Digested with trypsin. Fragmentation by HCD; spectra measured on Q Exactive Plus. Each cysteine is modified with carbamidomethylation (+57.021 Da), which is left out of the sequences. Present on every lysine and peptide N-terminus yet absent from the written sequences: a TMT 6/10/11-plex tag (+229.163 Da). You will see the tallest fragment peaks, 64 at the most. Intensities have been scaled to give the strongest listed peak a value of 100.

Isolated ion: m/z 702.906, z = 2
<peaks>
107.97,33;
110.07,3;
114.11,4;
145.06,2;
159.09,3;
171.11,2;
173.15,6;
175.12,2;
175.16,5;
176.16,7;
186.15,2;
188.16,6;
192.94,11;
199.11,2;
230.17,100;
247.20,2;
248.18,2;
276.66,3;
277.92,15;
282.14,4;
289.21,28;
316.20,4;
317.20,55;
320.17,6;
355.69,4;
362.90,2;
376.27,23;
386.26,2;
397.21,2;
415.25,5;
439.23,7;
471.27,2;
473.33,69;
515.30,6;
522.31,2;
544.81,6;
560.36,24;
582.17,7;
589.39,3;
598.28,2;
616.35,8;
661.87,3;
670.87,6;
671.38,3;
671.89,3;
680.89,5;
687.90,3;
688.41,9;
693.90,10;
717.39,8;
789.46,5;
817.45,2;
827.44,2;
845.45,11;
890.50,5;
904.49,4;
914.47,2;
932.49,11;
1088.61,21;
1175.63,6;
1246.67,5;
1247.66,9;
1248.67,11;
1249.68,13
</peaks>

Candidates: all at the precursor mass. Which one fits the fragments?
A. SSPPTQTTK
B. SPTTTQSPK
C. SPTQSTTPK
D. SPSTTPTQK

Answer: B, SPTTTQSPK.

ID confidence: firm, 99%
Annotation:
171.11 → int(PT-CO)
199.11 → int(PT)
230.17 → intact tag
289.21 → a1
317.20 → b1
376.27 → y1
386.26 → a2
473.33 → y2
515.30 → b3
544.81 → y8 2+
560.36 → y3
616.35 → b4
688.41 → y4
693.90 → prec-H2O 2+
717.39 → b5
789.46 → y5
817.45 → a6
827.44 → b6-H2O
845.45 → b6
890.50 → y6
904.49 → a7
914.47 → b7-H2O
932.49 → b7
1088.61 → y8